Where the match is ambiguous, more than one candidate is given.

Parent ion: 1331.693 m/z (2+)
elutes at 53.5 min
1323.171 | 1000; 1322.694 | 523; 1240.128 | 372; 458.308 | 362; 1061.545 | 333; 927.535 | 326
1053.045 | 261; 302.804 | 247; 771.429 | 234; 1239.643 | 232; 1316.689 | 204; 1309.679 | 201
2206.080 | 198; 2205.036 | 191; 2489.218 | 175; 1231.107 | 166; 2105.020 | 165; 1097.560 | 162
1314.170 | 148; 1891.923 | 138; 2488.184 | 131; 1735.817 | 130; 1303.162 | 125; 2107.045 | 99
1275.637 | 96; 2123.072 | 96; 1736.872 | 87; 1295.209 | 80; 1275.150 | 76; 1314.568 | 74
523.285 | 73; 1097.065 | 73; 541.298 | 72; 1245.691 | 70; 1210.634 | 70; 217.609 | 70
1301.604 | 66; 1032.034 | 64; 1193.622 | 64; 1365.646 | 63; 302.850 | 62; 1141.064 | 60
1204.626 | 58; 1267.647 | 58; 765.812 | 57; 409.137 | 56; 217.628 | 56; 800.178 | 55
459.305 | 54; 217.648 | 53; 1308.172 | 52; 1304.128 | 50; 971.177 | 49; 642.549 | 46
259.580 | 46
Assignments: y4 458.31; y7 +PSE 771.43; y8 +R 927.54; y11 +GPE 1210.63; y22++ 1061.55; y23++ +A 1097.07; y26++ +PTS 1239.64; y27++ +A 1275.15; b6 541.30; b20 1735.82; b21 +R 1891.92; b24 +PSE 2205.04; y11-NH3 1193.62; y22-NH3++ 1053.05; y26-NH3++ 1231.11; b6-H2O 523.29; precursor-H2O++ 1322.69; precursor-NH3++ 1323.17; y23++ 13C 1097.56
Putative peptide: LAPTSAPGPASVASSASGPERPSEAVLR
How sure: good
Modified residues: none | Matched intensity: 55% | Cleavages seen: 8 of 27 | Protein match: A-kinase anchoring protein 17A (Akap17a, A0AAA9WW07) | Measured neutral mass: 2661.371 Da | Order not shown by the fragments: P3-S5, P7-S17, G18-E20, P22-E24, A25-R28

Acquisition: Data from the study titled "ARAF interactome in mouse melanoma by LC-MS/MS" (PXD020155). Sample from Mus musculus. Conditions of this sample: strain: NRAS-mutated mouse melanoma cells; material: cultured melanoma cells; medium: HAM F-12 with 10% fetal bovine serum; extract: anti-ARAF immunoprecipitation, on-bead tryptic digest. Enzyme used for proteolysis: trypsin. Fragmentation by HCD; spectra measured on Q Exactive HF-X.